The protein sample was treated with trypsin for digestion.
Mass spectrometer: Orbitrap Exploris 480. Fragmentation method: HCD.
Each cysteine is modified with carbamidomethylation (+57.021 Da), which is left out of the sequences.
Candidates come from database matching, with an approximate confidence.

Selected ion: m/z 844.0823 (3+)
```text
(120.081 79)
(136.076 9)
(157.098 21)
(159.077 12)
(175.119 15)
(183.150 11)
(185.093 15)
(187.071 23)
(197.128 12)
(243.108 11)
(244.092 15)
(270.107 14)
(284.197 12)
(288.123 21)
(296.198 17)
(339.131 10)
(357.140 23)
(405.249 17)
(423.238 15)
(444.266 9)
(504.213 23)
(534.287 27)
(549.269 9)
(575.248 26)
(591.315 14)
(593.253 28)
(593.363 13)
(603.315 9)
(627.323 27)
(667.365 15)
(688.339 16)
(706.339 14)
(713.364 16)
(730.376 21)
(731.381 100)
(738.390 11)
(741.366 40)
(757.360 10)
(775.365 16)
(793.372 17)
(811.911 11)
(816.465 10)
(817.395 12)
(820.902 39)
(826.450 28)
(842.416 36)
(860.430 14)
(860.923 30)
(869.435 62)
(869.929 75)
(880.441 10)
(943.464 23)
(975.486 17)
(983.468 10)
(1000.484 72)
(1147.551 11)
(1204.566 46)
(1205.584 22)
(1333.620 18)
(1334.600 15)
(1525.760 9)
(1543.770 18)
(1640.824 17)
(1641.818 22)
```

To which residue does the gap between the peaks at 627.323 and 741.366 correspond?
Gap 114.043: asparagine (N), residue mass 114.043.

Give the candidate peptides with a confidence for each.
DATSFALSPPPIEGFGTTNGFTFR
Probability correct: 0.99

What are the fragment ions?
120.081: immonium F
157.098: internal-SP-CO
159.077: a2
175.119: y1
185.093: internal-SP
187.071: b2
270.107: b3-H2O
288.123: b3
357.140: b4-H2O
405.249: internal-PPPI
423.238: y3
504.213: b5-H2O
575.248: b6-H2O
591.315: internal-PPPIEG
593.253: b6
627.323: y5
688.339: b7-H2O
706.339: b7
741.366: y6
775.365: b8-H2O
793.372: b8
811.911: y15-H2O²⁺
820.902: y15²⁺
842.416: y7
860.430: y16-H2O²⁺
860.923: y16-NH3²⁺
869.435: y16²⁺
869.929: y16²⁺ isotope
943.464: y8
983.468: y9-NH3
1000.484: y9
1147.551: y10
1204.566: y11
1333.620: y12
1525.760: y14-H2O
1543.770: y14
1640.824: y15
1641.818: y15 isotope

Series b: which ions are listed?
b2, b3, b6, b7 and b8.